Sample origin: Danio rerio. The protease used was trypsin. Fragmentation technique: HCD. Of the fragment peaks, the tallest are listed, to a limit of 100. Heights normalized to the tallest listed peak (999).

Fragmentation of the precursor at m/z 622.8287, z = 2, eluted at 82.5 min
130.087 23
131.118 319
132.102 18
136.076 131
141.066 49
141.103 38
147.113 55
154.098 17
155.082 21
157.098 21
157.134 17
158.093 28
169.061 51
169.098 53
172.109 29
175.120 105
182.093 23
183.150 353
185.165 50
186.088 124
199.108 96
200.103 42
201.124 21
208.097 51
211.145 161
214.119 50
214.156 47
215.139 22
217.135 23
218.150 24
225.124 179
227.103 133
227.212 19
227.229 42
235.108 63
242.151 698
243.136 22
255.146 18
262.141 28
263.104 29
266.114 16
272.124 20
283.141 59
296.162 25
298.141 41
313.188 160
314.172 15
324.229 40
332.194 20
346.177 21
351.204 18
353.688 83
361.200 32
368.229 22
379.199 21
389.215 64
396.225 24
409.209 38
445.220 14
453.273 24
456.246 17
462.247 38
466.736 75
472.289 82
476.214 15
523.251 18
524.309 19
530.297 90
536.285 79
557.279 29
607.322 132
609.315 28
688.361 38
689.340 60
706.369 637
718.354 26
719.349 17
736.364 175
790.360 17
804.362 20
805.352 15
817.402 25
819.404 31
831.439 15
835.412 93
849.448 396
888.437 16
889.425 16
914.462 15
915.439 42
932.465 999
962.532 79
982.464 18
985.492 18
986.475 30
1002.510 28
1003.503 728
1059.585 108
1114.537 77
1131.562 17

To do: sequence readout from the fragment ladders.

The precursor, m/z 622.8287 with charge state 2+, has neutral mass 1243.643 Da.

y ions read from the C-terminal end; the starting point is water plus a proton (19.018):
y1 175.120: +156.102 = R
y2 361.200: +186.080 = W
y3 462.247: +101.047 = T
y4 609.315: +147.068 = F
y5 706.369: +97.054 = P
y6 835.412: +129.043 = E
y7 932.465: +97.053 = P
y8 1003.503: +71.038 = A
y9 1131.562: +128.059 = Q
Last y ion to whole peptide (MH+): 113.09 = L/I

Stepping through the b ions from the N-terminus, beginning from a proton (1.007):
b2 242.151: +241.144 = a gap (could be L/I + Q, in either order)
b3 313.188: +71.037 = A

Matched to LQAPEPFTWR, 1243.635 Da calc. Note that the steps do not separate L from I.

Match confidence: 99%
Ions assigned:
* 141.103 = int AP-CO
* 158.093 = y1-NH3
* 169.098 = int AP
* 172.109 = int QA-CO
* 175.120 = y1
* 199.108 = int PE-CO
* 200.103 = int QA
* 214.156 = a2
* 225.124 = b2-NH3
* 227.103 = int PE
* 242.151 = b2
* 296.162 = b3-NH3
* 298.141 = int APE
* 313.188 = b3
* 346.177 = int PFT
* 353.688 = y5 2+
* 361.200 = y2
* 409.209 = y6-H2O 2+
* 445.220 = y3-NH3
* 462.247 = y3
* 466.736 = y7 2+
* 557.279 = y9-H2O 2+
* 609.315 = y4
* 688.361 = y5-H2O
* 689.340 = y5-NH3
* 706.369 = y5
* 817.402 = y6-H2O
* 835.412 = y6
* 914.462 = y7-H2O
* 915.439 = y7-NH3
* 932.465 = y7
* 985.492 = y8-H2O
* 986.475 = y8-NH3
* 1003.503 = y8
* 1114.537 = y9-NH3
* 1131.562 = y9